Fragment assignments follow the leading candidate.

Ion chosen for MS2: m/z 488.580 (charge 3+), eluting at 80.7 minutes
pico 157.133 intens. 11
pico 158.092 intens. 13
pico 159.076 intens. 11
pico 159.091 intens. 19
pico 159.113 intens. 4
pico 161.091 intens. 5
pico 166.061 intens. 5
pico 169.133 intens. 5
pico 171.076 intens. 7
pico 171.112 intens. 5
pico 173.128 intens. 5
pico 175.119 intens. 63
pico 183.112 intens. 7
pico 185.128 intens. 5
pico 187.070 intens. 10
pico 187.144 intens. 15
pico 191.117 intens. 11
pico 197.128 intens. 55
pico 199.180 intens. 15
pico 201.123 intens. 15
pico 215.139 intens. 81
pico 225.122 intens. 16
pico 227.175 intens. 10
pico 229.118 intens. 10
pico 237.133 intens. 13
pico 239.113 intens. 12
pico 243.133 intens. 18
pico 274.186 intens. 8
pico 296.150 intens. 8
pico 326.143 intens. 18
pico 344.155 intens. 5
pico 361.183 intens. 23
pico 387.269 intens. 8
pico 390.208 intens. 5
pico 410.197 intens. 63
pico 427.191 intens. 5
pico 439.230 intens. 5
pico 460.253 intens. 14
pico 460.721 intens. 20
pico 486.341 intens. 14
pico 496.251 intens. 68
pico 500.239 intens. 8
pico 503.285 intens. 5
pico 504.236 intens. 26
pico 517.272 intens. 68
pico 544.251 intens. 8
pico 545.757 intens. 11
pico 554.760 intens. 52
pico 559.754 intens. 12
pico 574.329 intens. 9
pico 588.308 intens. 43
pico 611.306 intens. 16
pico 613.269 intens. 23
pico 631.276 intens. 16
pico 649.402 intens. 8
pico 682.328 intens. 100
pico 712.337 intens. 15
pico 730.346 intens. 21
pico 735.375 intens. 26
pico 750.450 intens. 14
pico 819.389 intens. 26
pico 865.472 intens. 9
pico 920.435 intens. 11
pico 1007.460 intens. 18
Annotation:
| m/z | ion |
|---|---|
| 175.119 | y1 |
| 439.230 | y3 |
| 496.251 | y4 |
| 682.328 | y5 |
| 819.389 | y6 |
| 410.197 | y6++ |
| 920.435 | y7 |
| 460.721 | y7++ |
| 1007.460 | y8 |
| 504.236 | y8++ |
| 554.760 | y9++ |
| 611.306 | y10++ |
| 243.133 | b2 |
| 158.092 | y1-NH3 |
| 545.757 | y9-H2O++ |
| 225.122 | b2-H2O |
| 215.139 | a2 |
| 159.076 | internal GT |
| 199.180 | internal LL-CO |
| 227.175 | internal LL |
| 239.113 | internal TH |
| 326.143 | internal STH |
| 427.191 | internal TSTH |
| 159.091 | immonium W |
Best hit: ELLTSTHWGTYR, 0.99
Molecular formula: C66H98N18O20 | Theoretical neutral mass: 1462.7205 Da | Source protein: Oxidoreductase, molybdopterin-binding protein (SPO2389, Q5LQU6)

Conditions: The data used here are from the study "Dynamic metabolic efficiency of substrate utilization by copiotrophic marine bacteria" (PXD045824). Species in the dataset: Alteromonas macleodii and Ruegeria pomeroyi DSS-3. Protein extracts, tryptic digest; trap and C18 Reprosil-Gold nanoLC column, 190 min formic acid/acetonitrile gradient; Orbitrap Fusion, orbitrap MS1 at 240000 resolution, data-dependent ion-trap MS/MS, label-free. The sample: strain: DSS-3; material: cells; medium: acetate. Digestion was done with trypsin. The mass spectrometer was Orbitrap Fusion.